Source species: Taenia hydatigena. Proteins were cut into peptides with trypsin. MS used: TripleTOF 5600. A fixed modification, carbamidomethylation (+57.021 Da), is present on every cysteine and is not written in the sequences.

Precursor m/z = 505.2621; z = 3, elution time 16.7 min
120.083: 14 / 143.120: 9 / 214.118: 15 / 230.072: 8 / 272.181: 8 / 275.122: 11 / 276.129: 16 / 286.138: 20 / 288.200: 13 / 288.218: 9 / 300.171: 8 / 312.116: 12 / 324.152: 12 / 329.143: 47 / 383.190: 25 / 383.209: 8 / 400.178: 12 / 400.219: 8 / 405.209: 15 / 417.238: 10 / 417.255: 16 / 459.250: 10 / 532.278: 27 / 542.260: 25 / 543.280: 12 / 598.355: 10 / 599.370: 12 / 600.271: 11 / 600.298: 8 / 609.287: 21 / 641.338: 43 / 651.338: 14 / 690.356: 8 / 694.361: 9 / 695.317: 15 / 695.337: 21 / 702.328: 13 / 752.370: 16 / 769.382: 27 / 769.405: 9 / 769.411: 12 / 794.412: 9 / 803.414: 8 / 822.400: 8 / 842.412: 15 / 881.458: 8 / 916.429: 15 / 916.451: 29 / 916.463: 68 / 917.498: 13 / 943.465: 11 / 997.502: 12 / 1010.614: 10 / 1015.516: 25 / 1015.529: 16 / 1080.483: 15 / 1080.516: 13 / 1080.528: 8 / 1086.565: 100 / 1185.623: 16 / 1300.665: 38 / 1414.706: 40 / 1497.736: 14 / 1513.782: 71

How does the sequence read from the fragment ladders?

In neutral form, the 3+ precursor at m/z 505.2621 has a mass of 1512.764 Da.

For the y series, read from the C-terminus and start from water plus a proton (19.018):
y ion 405.209: +386.191 = a gap that this step does not resolve
y ion 542.260: +137.051 = H
y ion 641.338: +99.078 = V
y ion 769.405: +128.067 = Q
y ion 916.463: +147.058 = F
y ion 1015.529: +99.066 = V
y ion 1086.565: +71.036 = A
y ion 1185.623: +99.058 = V
y ion 1300.665: +115.042 = D
y ion 1414.706: +114.041 = N
Taking the last y ion from MH+ leaves 99.07 = V

With a proton (1.007) as the starting point, the b ladder from the N-terminus reads:
b2 214.118: +213.111 = a gap that fits G + R, or N + V (order open)
b3 329.143: +115.025 = D

Reading, N- to C-terminus: VNDVAVFQVH<gap 386.191> (unresolved stretches are given as masses).

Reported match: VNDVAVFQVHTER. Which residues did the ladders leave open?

- TER: calculated 386.191, observed 386.191
Total: 1512.768 Da calculated, 1512.764 Da from the precursor.

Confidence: 99%
Annotation: 120.083 = F immonium, 214.118 = b2, 286.138 = int. DVA, 312.116 = b3-NH3, 329.143 = b3, 405.209 = y3, 542.260 = y4, 641.338 = y5, 752.370 = y6-NH3, 769.405 = y6, 916.463 = y7, 1015.529 = y8, 1086.565 = y9, 1185.623 = y10, 1300.665 = y11, 1414.706 = y12, 1513.782 = p